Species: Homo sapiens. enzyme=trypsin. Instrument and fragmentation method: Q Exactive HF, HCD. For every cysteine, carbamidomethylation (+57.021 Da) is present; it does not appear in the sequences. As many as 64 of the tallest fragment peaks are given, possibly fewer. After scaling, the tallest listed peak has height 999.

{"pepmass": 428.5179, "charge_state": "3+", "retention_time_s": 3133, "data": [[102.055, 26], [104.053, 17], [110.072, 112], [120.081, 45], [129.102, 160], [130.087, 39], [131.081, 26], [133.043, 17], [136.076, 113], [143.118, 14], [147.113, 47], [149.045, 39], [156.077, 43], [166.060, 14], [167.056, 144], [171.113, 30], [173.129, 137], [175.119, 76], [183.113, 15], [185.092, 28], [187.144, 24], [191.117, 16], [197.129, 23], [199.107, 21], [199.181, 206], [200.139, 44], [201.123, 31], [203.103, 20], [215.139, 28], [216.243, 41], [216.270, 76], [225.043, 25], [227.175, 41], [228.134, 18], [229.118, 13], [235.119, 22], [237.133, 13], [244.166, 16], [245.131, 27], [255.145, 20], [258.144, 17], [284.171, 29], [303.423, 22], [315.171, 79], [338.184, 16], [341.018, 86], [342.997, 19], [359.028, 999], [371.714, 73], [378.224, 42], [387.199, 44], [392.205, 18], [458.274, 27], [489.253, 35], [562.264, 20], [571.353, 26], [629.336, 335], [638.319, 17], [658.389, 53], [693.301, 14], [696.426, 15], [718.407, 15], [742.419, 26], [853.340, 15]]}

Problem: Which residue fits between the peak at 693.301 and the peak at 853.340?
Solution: Difference 160.039, in line with cysteine (C) with carbamidomethylation (residue mass 160.031).

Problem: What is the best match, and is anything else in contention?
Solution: SLETCMYDHK (0.99)

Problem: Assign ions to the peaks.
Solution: 102.055 [E immonium] | 104.053 [M immonium] | 110.072 [H immonium] | 129.102 [y1-18] | 130.087 [y1-17] | 133.043 [C(cam) immonium] | 136.076 [Y immonium] | 147.113 [y1] | 173.129 [a2] | 183.113 [b2-18] | 201.123 [b2] | 284.171 [y2] | 562.264 [y4] | 693.301 [y5] | 853.340 [y6]

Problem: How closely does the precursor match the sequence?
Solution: Error -0.3 ppm vs. calculated m/z 428.5180.